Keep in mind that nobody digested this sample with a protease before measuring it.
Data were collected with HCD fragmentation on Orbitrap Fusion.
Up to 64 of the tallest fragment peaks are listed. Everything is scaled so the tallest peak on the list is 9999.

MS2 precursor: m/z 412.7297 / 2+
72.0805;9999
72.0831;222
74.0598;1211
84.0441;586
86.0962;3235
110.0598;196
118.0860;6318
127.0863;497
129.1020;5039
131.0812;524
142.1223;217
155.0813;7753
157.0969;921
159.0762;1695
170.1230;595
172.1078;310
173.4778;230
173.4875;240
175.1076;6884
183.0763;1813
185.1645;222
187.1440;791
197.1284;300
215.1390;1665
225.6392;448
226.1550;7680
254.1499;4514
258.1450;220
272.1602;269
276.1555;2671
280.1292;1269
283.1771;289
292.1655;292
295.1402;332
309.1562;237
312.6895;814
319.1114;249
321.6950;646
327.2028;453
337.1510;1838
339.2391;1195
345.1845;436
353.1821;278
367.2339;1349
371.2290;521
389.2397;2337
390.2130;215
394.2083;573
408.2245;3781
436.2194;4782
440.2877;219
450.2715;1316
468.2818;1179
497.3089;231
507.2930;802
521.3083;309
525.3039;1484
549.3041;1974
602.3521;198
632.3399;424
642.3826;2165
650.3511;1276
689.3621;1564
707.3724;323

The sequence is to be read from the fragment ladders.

The uncharged mass of the precursor at m/z 412.7297 (2+) is 823.445 Da.

y ions: C-terminus first, starting mass water plus a proton (19.018):
y1 118.0860: +99.0682 = V
y2 175.1076: +57.0216 = G
y3 276.1555: +101.0479 = T
y4 389.2397: +113.0842 = L/I
y? 642.3826: +253.1429 = a gap consistent with P + R
Last y ion to MH+: 182.07 = a gap (residues unknown)

b ions: N-terminus first, starting mass one proton (1.007):
b? 183.0763: +182.0690 = a gap (residues unknown)
b? 280.1292: +97.0529 = P
b? 337.1510: +57.0218 = G
b? 436.2194: +99.0684 = V
b? 549.3041: +113.0847 = L/I
b? 650.3511: +101.0470 = T
b? 707.3724: +57.0213 = G
Step from the last b ion to MH+ less water: 99.07 = V

Result: [182.0690 Da]PGVLTGV, incomplete where a mass is shown. I and L are not distinguished.

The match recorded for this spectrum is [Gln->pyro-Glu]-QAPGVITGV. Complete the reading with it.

The gap of 182.0690 is [Gln->pyro-Glu]-QA, calculated 182.069.
Whole peptide: calculated 823.444 Da, measured 823.445.

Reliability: 99%
Peak labels:
| m/z | ion |
|---|---|
| 72.0805 | imm(V) |
| 74.0598 | imm(T) |
| 84.0441 | a1 |
| 86.0962 | imm(L/I) |
| 118.0860 | y1 |
| 131.0812 | TG-CO internal |
| 155.0813 | a2 |
| 157.0969 | y2-H2O |
| 159.0762 | TG internal |
| 175.1076 | y2 |
| 183.0763 | b2 |
| 187.1440 | IT-CO internal |
| 197.1284 | IT-H2O internal |
| 215.1390 | IT internal |
| 254.1499 | PGV internal |
| 258.1450 | y3-H2O |
| 272.1602 | ITG internal |
| 276.1555 | y3 |
| 280.1292 | b3 |
| 309.1562 | a4 |
| 337.1510 | b4 |
| 367.2339 | PGVI internal |
| 371.2290 | y4-H2O |
| 389.2397 | y4 |
| 408.2245 | a5 |
| 436.2194 | b5 |
| 468.2818 | PGVIT internal |
| 521.3083 | a6 |
| 525.3039 | PGVITG internal |
| 549.3041 | b6 |
| 632.3399 | b7-H2O |
| 642.3826 | y7 |
| 650.3511 | b7 |
| 689.3621 | b8-H2O |
| 707.3724 | b8 |